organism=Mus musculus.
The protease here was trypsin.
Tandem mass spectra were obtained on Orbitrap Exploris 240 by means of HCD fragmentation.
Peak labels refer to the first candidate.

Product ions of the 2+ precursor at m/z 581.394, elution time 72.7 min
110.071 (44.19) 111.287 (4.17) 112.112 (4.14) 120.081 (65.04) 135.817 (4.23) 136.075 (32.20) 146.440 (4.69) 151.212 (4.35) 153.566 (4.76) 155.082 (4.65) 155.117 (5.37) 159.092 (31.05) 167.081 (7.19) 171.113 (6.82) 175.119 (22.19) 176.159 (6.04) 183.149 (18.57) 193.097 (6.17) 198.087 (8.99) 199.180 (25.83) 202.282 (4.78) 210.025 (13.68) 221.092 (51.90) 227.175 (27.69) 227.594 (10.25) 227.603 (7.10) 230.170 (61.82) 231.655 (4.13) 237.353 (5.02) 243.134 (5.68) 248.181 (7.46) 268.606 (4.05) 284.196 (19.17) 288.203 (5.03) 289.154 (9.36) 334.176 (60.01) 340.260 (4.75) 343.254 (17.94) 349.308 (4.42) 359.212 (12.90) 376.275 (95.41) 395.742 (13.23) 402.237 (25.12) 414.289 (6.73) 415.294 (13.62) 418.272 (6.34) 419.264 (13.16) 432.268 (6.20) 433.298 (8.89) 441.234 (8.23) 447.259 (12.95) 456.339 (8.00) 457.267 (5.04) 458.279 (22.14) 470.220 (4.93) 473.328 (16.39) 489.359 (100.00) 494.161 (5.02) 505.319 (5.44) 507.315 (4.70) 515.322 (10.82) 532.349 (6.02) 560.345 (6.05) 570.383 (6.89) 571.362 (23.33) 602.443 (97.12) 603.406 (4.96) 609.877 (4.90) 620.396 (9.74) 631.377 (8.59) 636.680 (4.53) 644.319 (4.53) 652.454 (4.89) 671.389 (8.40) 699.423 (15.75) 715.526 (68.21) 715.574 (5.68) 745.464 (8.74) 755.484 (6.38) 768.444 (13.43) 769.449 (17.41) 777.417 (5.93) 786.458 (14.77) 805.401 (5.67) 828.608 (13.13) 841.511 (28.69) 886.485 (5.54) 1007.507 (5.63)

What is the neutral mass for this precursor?
Using (m/z − 1.00728) × 2, the mass is 1160.773 Da.

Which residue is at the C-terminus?
Lysine, K.

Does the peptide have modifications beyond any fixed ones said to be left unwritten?
Yes - a TMT 6/10/11-plex tag on K8.

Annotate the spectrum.
- y1+, 376.275
- y2+, 489.359
- y3+, 602.443
- y4+, 715.526
- y5+, 828.608
- b2+, 221.092
- b3+, 334.176
- b4+, 447.259
- b5+, 560.345
- a2+, 193.097
- a4+, 419.264
- a5+, 532.349
- internal GLL, 284.196
- internal LLL, 340.260
- imm(Y), 136.075
- intact tag, 230.170

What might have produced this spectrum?
YGLLLLLK[TMT6plex] (prob. 99%)

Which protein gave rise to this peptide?
Cytochrome P450 2C70 (Cyp2c70, Q91W64), residues 307 to 314; number of other genes with the same peptide: 1.

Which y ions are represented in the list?
y1, y2, y3, y4 and y5.